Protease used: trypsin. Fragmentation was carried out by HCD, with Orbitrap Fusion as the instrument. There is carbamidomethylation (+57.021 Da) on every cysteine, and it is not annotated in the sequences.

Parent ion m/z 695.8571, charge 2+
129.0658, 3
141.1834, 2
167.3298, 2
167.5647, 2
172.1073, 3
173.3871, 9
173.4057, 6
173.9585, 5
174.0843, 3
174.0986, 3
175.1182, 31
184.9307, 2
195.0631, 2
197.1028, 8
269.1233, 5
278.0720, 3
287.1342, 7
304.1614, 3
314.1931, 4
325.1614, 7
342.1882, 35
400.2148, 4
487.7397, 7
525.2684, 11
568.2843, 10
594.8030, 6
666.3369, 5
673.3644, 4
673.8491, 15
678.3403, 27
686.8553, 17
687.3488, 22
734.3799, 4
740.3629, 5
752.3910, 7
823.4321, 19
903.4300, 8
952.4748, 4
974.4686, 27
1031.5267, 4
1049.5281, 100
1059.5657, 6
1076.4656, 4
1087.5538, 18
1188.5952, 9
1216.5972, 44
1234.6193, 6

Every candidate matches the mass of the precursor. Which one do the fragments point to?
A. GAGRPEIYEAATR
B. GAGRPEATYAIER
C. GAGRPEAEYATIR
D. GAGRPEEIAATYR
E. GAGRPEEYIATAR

GAGRPEATYAIER (B).

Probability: 0.99
Fragment ions:
129.0658	b2
175.1182	y1
287.1342	y2-NH3
304.1614	y2
314.1931	a4
325.1614	b4-NH3
342.1882	b4
400.2148	y3-NH3
487.7397	b10 2+
525.2684	y9 2+
568.2843	b6
594.8030	y10-NH3 2+
686.8553	p-H2O 2+
687.3488	p-NH3 2+
734.3799	y6-H2O
740.3629	b8
752.3910	y6
823.4321	y7
903.4300	b9
952.4748	y8
974.4686	b10
1049.5281	y9
1059.5657	a11
1087.5538	b11
1188.5952	y10-NH3
1216.5972	b12